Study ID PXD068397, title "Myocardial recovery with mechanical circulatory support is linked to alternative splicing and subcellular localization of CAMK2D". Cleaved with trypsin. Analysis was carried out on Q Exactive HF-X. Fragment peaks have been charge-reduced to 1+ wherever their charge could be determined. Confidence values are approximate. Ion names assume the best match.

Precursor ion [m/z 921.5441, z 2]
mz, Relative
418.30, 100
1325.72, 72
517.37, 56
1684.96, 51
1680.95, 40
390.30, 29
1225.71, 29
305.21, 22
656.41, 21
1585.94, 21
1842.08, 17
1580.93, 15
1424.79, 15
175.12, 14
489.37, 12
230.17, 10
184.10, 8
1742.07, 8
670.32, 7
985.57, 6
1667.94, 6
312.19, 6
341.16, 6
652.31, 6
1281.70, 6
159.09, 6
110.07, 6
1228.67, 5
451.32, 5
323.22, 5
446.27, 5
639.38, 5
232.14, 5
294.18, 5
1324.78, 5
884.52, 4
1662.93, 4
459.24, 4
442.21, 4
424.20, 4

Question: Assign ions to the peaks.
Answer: immonium W = 159.09, y_1 = 175.12, y_2 = 232.14, int(PIT-H2O) = 294.18, cleaved tag = 305.21, int(PIT) = 312.19, int(PGW) = 341.16, a_1 = 390.30, b_1 = 418.30, int(PGWT) = 442.21, y_4 = 446.27, a_2 = 489.37, b_2 = 517.37, y_6-NH3 = 639.38, y_6 = 656.41, int(PGWTK[Succinyl]) = 670.32, y_7 = 884.52, y_8 = 985.57, y_10 = 1228.67, y_11 = 1325.72, y_12 = 1424.79, precursor = 1842.08

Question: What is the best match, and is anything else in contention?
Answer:
1. [TMTpro]-LVPGWTK[Succinyl]PITIGR (90%)

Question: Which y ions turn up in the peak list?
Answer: y1, y2, y4, y6, y7, y8, y10, y11 and y12.

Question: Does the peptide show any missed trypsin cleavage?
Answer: None.

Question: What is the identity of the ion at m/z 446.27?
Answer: Identity of m/z 446.27: y_4 - the last 4 residues (TIGR), charge 1+.